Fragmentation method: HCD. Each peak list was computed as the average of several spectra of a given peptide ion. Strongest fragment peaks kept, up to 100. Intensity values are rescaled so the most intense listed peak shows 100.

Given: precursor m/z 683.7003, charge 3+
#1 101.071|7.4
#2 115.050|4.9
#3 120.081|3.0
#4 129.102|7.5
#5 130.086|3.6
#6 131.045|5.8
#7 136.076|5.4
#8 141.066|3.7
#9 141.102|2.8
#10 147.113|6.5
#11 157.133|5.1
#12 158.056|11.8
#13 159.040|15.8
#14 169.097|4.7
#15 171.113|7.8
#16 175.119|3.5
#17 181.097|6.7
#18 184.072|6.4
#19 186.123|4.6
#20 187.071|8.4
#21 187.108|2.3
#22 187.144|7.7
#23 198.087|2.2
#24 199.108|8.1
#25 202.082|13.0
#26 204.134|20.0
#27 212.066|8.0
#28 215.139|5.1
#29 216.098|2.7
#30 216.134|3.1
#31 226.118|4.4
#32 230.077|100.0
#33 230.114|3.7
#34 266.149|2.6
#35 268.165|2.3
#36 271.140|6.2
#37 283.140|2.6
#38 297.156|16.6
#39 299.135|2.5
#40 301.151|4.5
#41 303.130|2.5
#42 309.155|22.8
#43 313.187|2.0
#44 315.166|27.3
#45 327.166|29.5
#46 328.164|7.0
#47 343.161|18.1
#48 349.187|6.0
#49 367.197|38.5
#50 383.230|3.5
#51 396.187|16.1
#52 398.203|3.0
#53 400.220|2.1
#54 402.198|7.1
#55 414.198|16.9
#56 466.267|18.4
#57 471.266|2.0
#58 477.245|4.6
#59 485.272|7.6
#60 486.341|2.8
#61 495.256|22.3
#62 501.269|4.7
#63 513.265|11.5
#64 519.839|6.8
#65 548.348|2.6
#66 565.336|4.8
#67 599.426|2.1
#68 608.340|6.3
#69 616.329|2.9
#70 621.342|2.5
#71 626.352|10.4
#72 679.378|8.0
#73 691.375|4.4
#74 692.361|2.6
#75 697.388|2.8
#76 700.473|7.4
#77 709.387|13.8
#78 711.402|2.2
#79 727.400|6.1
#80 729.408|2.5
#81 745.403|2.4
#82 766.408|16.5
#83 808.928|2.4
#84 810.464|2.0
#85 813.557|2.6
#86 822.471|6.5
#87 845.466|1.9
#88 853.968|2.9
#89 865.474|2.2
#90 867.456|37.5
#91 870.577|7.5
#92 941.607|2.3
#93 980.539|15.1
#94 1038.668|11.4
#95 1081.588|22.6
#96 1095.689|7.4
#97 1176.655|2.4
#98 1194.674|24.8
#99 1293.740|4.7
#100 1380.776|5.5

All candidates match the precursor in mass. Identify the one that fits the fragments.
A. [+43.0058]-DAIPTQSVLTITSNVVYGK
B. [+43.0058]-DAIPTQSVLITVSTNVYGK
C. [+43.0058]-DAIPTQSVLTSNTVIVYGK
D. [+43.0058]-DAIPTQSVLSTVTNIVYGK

A fits best. Number of matched b and y ions: 17 for A, 13 for B, 13 for C and 12 for D.

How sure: 0.99
Annotation: b2 230.077; y3 367.197; y8 867.456; int(PTQ) 327.166; a3 315.166; y11 1194.674; int(PTQ-H2O) 309.155; y10 1081.588; y2 204.134; y4 466.267; b3 343.161; int(PTQS) 414.198; y7 766.408; b1 159.040; y9 980.539; a2 202.082; int(PTQSV) 513.265; int(PTQSVL) 626.352; int(PT) 199.108; y6 679.378; b2-H2O 212.066; int(PT-CO) 171.113; int(LT-CO) 187.144; y1-H2O 129.102; imm. Q 101.071; int(TSNV) 402.198; int(PTQ) iso1 328.164; int(PT-H2O) 181.097; y1 147.113; y3-H2O 349.187; a1 131.045; y13 1380.776; imm. Y 136.076; int(LT) 215.139; y5 565.336; y12 1293.740; y2-H2O 186.123; int(SNV) 301.151; int(TQ) 230.114; y1-NH3 130.086; int(AIPT) 383.230; y16++ 853.968; int(QS) 216.098; int(SNV-H2O) 283.140; int(TSN) 303.130; y11-H2O 1176.655; y2-NH3 187.108; int(QS-H2O) 198.087; int(SNVV) 400.220; int(NVV) 313.187